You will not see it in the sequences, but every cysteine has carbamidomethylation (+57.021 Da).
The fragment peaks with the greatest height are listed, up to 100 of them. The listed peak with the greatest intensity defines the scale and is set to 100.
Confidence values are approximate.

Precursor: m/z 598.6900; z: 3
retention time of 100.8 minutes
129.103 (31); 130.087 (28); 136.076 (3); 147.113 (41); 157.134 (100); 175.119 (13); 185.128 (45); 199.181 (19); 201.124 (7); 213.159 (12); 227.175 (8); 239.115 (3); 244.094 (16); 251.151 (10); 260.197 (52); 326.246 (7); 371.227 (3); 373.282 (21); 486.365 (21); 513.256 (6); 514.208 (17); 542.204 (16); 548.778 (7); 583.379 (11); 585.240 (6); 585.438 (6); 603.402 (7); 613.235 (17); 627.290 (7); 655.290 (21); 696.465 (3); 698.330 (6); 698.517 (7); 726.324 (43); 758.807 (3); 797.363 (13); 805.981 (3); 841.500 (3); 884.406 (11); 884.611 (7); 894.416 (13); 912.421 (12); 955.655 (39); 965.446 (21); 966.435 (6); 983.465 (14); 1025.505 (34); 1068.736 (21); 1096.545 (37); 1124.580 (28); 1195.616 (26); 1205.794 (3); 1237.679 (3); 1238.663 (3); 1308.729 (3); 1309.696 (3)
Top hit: LAGDMTHLASVLVLLLK
Confidence in the match: almost certain
Molecular formula: C82H144N20O22S
Cleavages seen: 11 of 16
Residues whose order the peaks leave open: L1-A2, G3-T6, S10-V11
Ions assigned:
129.103 → y1-H2O
130.087 → y1-NH3
147.113 → y1
157.134 → a2
185.128 → b2
199.181 → internal LL-CO
213.159 → internal VL
227.175 → internal LL
239.115 → internal TH
244.094 → internal AGD
251.151 → internal HL
260.197 → y2
326.246 → internal LVL
371.227 → internal LASV
373.282 → y3
486.365 → y4
548.778 → b11^2+
585.438 → y5
603.402 → y11^2+
698.330 → a7
698.517 → y6
726.324 → b7
884.611 → y8
955.655 → y9
1068.736 → y10
1096.545 → b11
1205.794 → y11

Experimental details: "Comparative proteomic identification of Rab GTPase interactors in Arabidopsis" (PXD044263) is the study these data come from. The sample was sourced from Arabidopsis thaliana. Experimental condition: strain: Col-0; material: roots; treatment: naphthyl acetic acid; dose: 5 µM; time: 3 days after treatment (17 days growth); medium: 0.3x Murashige and Skoog, 1% sucrose, liquid; extract: anti-GFP co-immunoprecipitation of crosslinked microsomes. The proteins had been digested by trypsin. Data were collected on Q Exactive.